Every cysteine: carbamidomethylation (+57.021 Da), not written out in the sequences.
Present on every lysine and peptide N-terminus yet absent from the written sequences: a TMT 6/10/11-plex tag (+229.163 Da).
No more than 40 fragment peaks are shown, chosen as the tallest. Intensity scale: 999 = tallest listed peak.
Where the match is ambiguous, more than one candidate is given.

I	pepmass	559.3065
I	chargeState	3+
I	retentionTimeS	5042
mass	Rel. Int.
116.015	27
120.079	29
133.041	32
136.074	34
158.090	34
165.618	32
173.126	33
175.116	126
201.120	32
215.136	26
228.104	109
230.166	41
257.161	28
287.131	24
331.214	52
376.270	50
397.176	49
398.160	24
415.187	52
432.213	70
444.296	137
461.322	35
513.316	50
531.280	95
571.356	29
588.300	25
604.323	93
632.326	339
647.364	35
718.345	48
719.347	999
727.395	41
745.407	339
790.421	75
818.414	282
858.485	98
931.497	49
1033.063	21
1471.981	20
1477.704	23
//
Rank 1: TLCDVILTVQER
Est. probability: 99%
PTMs: only the fixed ones | Formula: C69[13C]4H127N18[15N]O23S | Monoisotopic mass: 1674.9177 Da | Error: -12.0 ppm | Intensity explained: 82% | Bonds covered: 10 of 11 | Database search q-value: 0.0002 | From protein: Kelch-like protein 7 (Klhl7, Q8BUL5) | Position in protein: 42-53
Matched peaks: [(133.041, "Imm-C(cam)"), (158.090, "y1-NH3+"), (173.126, "int TV-CO"), (175.116, "y1+"), (201.120, "int TV"), (215.136, "int LT"), (230.166, "whole tag"), (287.131, "y2-NH3+"), (331.214, "b1+"), (415.187, "y3-NH3+"), (432.213, "y3+"), (444.296, "b2+"), (531.280, "y4+"), (604.323, "b3+"), (632.326, "y5+"), (719.347, "b4+"), (727.395, "y6-H2O+"), (745.407, "y6+"), (790.421, "a5+"), (818.414, "b5+"), (858.485, "y7+"), (931.497, "b6+")]

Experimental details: Sample: Mus musculus. Conditions of this sample: run type: fraction series; material: striatum; mixed conditions: vehicle + L-dopa and sitagliptin + L-dopa; fraction: fraction 05. The peptides result from digestion with trypsin. Acquisition: HCD on Orbitrap Exploris 240.